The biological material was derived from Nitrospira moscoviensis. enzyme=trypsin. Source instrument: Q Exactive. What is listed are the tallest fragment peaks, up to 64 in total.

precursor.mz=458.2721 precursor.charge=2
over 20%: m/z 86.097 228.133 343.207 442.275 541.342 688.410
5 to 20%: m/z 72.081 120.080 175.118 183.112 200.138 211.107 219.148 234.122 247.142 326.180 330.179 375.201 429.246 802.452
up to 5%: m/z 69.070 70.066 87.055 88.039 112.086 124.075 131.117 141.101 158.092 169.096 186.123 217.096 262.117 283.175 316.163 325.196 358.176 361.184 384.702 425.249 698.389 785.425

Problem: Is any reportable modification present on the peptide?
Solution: No reportable modification.

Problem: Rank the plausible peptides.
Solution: INFVVPAR - confident, 99%

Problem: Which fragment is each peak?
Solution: y1 at 175.118, y3 at 343.207, y4 at 442.275, y5 at 541.342, y6 at 688.410, y7 at 802.452, b2 at 228.133, b3 at 375.201, y1-NH3 at 158.092, y3-H2O at 325.196, y3-NH3 at 326.180, y4-NH3 at 425.249, y7-NH3 at 785.425, b2-NH3 at 211.107, b3-NH3 at 358.176, a2 at 200.138, int. PA-CO at 141.101, int. PA at 169.096, int. FV-CO at 219.148, int. NF-CO at 234.122, int. FV at 247.142, int. NF at 262.117, int. NFV at 361.184, Imm-P at 70.066, Imm-V at 72.081, Imm-L/I at 86.097, Imm-N at 87.055, Imm-R-NH3 at 112.086, Imm-F at 120.080

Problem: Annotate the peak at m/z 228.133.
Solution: m/z: 228.133 | Ion: b2 | Description: the first 2 residues (IN), charge 1+

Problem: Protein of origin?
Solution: Putative Nitrite oxidoreductase, cytochrome c containing membrane subunit (NITMOv2_3640, A0A0K2GHE3), residues 305 to 312.